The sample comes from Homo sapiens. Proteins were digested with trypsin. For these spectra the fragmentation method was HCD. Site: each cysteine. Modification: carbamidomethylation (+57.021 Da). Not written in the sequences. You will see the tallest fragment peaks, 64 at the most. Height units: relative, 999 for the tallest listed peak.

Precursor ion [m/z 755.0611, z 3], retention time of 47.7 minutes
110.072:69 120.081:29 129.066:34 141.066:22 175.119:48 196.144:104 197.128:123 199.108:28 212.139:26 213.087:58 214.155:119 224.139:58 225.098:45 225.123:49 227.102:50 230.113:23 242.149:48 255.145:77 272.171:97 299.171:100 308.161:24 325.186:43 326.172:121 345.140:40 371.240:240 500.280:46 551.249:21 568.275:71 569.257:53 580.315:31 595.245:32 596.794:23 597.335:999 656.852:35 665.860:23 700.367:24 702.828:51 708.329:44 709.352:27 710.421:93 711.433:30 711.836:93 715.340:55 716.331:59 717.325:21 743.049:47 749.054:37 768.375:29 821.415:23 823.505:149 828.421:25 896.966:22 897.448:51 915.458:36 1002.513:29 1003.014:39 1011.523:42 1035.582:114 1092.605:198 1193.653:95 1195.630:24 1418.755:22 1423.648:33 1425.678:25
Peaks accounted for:
mz,ion
110.072,imm H
120.081,imm F
175.119,y1
197.128,internal VP
199.108,internal PE-CO
213.087,internal PD
214.155,a2
224.139,b2-H2O
225.098,internal SH
225.123,b2-NH3
227.102,internal PE
230.113,internal TQ
242.149,b2
255.145,y2-NH3
272.171,y2
299.171,y5^2
325.186,b3-H2O
326.172,b3-NH3
345.140,internal TQN[Deamidated]
371.240,y3
500.280,y4
568.275,b5-H2O
569.257,b5-NH3
580.315,y5-NH3
597.335,y5
656.852,y12-H2O^2
665.860,y12^2
700.367,y13-H2O^2
710.421,y6
711.836,b13-H2O^2
715.340,b6-H2O
716.331,b6-NH3
749.054,p-H2O^3
768.375,b14-H2O^2
823.505,y7
828.421,b7-H2O
896.966,y16^2
915.458,b8-H2O
1002.513,y18-H2O^2
1003.014,y18-NH3^2
1011.523,y18^2
1035.582,y9
1092.605,y10
1193.653,y11
1423.648,b13-NH3
Likeliest peptide: QLTQN[Deamidated]FLSHTGPDLIPEVPR
Assignment confidence: 90%
Alternative assignments: QLTQ[Deamidated]NFLSHTGPDLIPEVPR (5%)
From protein: G protein-coupled receptor kinase 6 (GRK6, P43250)
Measured neutral mass: 2262.161 Da